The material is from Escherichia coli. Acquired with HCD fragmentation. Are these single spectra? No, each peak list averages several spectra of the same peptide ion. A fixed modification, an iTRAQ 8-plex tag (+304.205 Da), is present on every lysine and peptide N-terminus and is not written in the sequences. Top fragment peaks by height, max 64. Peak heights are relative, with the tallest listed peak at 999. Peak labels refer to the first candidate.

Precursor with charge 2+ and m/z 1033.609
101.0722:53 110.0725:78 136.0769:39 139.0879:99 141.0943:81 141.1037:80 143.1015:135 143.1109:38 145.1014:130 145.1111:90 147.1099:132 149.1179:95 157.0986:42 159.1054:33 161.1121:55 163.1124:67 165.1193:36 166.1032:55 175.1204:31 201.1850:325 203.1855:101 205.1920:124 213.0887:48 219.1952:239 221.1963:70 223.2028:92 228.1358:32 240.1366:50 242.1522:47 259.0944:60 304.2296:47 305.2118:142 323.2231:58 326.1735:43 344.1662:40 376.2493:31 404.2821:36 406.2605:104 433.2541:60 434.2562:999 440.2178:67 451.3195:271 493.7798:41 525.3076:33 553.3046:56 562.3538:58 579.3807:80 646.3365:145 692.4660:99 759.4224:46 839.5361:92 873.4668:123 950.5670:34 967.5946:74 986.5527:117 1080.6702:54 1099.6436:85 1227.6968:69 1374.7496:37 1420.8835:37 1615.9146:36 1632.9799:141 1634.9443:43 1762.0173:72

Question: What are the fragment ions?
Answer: 434.2562 (b1), 451.3195 (y1), 646.3365 (b3), 305.2118 (cleaved tag), 1632.9799 (y11), 873.4668 (b5), 986.5527 (b6), 406.2605 (a1), 692.4660 (y3), 839.5361 (y4), 1099.6436 (b7), 579.3807 (y2), 967.5946 (y5), 1227.6968 (b8), 440.2178 (PDLN internal), 562.3538 (y2-NH3), 553.3046 (PDLNL internal), 1080.6702 (y6), 101.0722 (Imm-Q), 213.0887 (PD internal), 242.1522 (LQ internal), 759.4224 (b4), 326.1735 (PDL internal), 1374.7496 (b9), 1420.8835 (y9), 1615.9146 (b11), 950.5670 (y5-NH3), 228.1358 (LN internal)

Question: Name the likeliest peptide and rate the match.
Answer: EPDLNLLQFLQK 99%

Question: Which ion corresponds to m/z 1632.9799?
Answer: Assignment for m/z 1632.9799: y11, i.e. the last 11 residues (PDLNLLQFLQK), charge 1+.

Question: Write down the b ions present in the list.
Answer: b1, b3, b4, b5, b6, b7, b8, b9 and b11.

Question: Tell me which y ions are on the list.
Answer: y1, y2, y3, y4, y5, y6, y9 and y11.